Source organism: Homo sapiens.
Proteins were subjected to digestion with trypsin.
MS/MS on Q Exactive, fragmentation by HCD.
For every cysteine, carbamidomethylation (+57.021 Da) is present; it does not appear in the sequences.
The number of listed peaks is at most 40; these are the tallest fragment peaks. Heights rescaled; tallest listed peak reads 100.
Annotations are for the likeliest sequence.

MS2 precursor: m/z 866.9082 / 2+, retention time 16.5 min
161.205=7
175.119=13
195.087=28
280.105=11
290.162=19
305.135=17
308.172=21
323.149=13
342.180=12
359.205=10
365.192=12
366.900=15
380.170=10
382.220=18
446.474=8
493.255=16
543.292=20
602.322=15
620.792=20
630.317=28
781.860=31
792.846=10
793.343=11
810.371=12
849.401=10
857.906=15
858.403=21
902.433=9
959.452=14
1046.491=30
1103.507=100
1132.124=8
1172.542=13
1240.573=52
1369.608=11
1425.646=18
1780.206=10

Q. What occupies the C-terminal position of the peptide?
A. R = arginine.

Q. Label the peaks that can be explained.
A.
175.12	y1
359.21	y3
543.29	y5
902.43	y9
959.45	y10
1046.49	y11
1240.57	y13
620.79	y13^2
1425.65	y15
781.86	y16^2
810.37	y17^2
308.17	b3
365.19	b4
493.26	b5
630.32	b6
1103.51	b12
342.18	y3-17
290.16	b3-18
1172.54	b13-18
602.32	a6
857.91	precursor-18^2
858.40	precursor-17^2
195.09	GH internal
323.15	HGQ internal
380.17	GHGQ internal

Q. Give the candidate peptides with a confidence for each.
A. LGHGQHGSGSGQSPSPSR
Estimated confidence: 99%